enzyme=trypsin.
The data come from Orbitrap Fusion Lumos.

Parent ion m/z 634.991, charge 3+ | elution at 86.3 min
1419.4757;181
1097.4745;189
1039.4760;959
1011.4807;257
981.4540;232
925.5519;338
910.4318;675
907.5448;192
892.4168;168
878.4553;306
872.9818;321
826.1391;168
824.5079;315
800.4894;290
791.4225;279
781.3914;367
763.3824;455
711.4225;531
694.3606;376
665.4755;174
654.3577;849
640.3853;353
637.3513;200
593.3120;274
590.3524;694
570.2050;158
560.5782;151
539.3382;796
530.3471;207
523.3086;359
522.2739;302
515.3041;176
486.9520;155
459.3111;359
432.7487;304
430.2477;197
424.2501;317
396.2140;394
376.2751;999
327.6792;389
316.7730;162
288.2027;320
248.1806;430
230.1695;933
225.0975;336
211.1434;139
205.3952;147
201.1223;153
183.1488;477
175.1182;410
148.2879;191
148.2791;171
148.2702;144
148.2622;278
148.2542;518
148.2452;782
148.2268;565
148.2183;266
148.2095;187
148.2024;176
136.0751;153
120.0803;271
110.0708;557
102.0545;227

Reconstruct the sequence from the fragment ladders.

Precursor m/z = 634.991, charge = 3+, neutral mass = 1901.951 Da.

y series, C-terminal end first, starting from the mass of water plus a proton (19.018):
y1 376.2751: +357.2573 = K(+229.16)
y2 523.3086: +147.0335 = M(+15.99)
y3 654.3577: +131.0491 = M
Gap from the last y ion to MH+: 1248.60 = a gap (residues unknown)

Starting from a proton (1.007), the b series reads from the N-terminus:
b2 522.2739: +521.2666 = perhaps E + Y, after taking off the terminal +229.16 (order unknown)
b3 593.3120: +71.0381 = A
b4 694.3606: +101.0486 = T
b5 781.3914: +87.0308 = S
b6 910.4318: +129.0404 = E
b7 1039.4760: +129.0442 = E

Given the precursor mass, the b ion at 1039.4760 and the y ion at 654.3577 break bonds that are 210.13 apart: perhaps L/I + P (order unknown)

Result: {521.2666}ATSEE{210.13}MM[Oxidation]K[TMT6plex], incomplete where a mass is shown.

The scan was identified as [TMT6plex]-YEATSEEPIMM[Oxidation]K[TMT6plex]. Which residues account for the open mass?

521.2666: [TMT6plex]-YE, 521.269 by calculation
210.13: PI, 210.137 by calculation
Whole peptide: calculated 1901.952 Da, measured 1901.951.

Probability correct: 0.98
Fragment annotation: 376.2751 y1 | 523.3086 y2 | 654.3577 y3 | 327.6792 y3^2 | 432.7487 y5^2 | 522.2739 b2 | 593.3120 b3 | 694.3606 b4 | 781.3914 b5 | 910.4318 b6 | 1039.4760 b7 | 459.3111 y2-64 | 590.3524 y3-64 | 800.4894 y5-64 | 763.3824 b5-18 | 892.4168 b6-18 | 1011.4807 a7 | 102.0545 imm E | 136.0751 imm Y | 230.1695 cleaved tag